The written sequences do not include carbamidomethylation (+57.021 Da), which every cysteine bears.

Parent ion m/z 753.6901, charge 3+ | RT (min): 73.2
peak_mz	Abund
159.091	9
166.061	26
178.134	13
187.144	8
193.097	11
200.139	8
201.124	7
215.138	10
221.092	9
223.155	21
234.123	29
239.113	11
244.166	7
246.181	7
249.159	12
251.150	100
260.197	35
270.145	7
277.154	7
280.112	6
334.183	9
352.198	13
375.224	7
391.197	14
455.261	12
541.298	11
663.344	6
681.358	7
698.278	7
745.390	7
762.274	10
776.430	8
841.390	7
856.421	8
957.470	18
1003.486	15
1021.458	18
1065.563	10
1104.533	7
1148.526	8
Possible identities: {"LHTLVTEHCFPDM[+15.9949]TWDIK": "90%"}
Monoisotopic mass: 2258.0500 Da; Backbone bonds with an ion: 5 of 17; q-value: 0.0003; Protein: Large ribosomal subunit protein mL45 (MRPL45, Q9BRJ2); Order not fixed by the main ion series: L1-H2, L4-F10, P11-W15, I17-K18
Marked peaks: 159.091 [imm W], 187.144 [int. TL-CO], 201.124 [int. VT], 215.138 [int. TL], 223.155 [a2], 239.113 [int. HT], 251.150 [b2], 260.197 [y2], 334.183 [b3-H2O], 352.198 [b3], 375.224 [y3], 745.390 [y6-CH4SO], 762.274 [int. PDM[+15.9949]TWD], 776.430 [b7-H2O], 957.470 [y8-CH4SO], 1021.458 [y8], 1104.533 [y9-CH4SO]

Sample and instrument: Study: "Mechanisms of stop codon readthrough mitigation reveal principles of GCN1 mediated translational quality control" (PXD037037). The study covers Caenorhabditis elegans and Homo sapiens. Proteolysis was carried out with trypsin. The peptide ions were fragmented by HCD; the mass spectrometer was Q Exactive HF.